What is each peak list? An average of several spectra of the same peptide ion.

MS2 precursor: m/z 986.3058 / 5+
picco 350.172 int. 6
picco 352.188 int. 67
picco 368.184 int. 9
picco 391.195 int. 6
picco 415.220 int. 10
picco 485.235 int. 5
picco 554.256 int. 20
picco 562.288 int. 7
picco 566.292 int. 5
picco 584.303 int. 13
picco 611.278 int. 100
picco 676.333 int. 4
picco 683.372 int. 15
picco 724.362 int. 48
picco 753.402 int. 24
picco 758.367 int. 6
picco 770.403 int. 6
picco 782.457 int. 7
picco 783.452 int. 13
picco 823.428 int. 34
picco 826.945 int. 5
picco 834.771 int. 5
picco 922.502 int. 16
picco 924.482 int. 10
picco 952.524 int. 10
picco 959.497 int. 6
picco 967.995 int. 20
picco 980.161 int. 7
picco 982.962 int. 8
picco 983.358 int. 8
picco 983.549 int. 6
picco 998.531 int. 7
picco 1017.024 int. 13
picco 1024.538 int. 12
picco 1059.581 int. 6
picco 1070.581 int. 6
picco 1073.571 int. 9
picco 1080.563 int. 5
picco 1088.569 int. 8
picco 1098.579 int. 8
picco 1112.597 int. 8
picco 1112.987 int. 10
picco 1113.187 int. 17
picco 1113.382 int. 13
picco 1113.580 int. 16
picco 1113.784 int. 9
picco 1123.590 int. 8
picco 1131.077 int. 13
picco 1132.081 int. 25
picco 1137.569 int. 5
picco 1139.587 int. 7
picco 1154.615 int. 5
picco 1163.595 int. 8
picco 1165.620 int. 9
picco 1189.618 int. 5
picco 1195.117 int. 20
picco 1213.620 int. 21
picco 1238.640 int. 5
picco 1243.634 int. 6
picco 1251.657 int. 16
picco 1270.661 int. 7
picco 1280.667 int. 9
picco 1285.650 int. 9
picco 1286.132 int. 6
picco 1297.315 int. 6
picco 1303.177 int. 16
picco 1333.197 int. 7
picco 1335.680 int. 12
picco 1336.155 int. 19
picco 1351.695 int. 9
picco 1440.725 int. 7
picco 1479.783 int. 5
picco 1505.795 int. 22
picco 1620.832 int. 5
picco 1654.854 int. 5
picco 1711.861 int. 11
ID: SDVLFNFN[Deamidated]KATLKPEGQAALDQLYSQLSNLDPKDGSVVVLGYTDR
Conf.: 85%
Could also be: SDVLFN[Deamidated]FNKATLKPEGQAALDQLYSQLSNLDPKDGSVVVLGYTDR [15%]
The site of the modification is ambiguous.
Molecular formula: C219H344N56O73 | Theoretical neutral mass: 4926.4927 Da | Bond coverage: 25 of 44 | Protein match: Outer membrane protein A (ompA, P0A910) | Residues: 219-263 | Species: Escherichia coli | Order not fixed by the main ion series: S1-L4, F7-A10, T11-L12, P14-A19, N29-L30, P32-K33, G35-V37, T43-R45
Annotation, taking the likeliest candidate: {"391.195": "y3 +TDR", "554.256": "y4 +Y", "611.278": "y5 +G", "724.362": "y6 +L", "922.502": "y8 +VV", "1165.620": "y11 +GSV", "1280.667": "y12 +D", "1505.795": "y14 +PK", "753.402": "y14²⁺", "1620.832": "y15 +D", "924.482": "y17²⁺ +NL", "967.995": "y18²⁺ +S", "1024.538": "y19²⁺ +L", "683.372": "y19³⁺", "1088.569": "y20²⁺ +Q", "1132.081": "y21²⁺ +S", "1213.620": "y22²⁺ +Y", "415.220": "b4", "562.288": "b5 +F", "676.333": "b6 +N", "1137.569": "b10", "1351.695": "b12 +TL", "1479.783": "b13 +K", "1017.024": "b19²⁺", "1073.571": "b20²⁺ +L", "1131.077": "b21²⁺ +D", "1195.117": "b22²⁺ +Q", "1251.657": "b23²⁺ +L", "834.771": "b23³⁺", "1333.197": "b24²⁺ +Y", "1440.725": "b26²⁺ +SQ", "998.531": "b27³⁺ +L", "1711.861": "b31²⁺", "959.497": "y18-NH3²⁺", "1123.590": "y21-NH3²⁺", "485.235": "PKDGS internal", "584.303": "PKDGSV internal"}

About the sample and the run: The sample was prepared from Escherichia coli. Precursors were fragmented using HCD.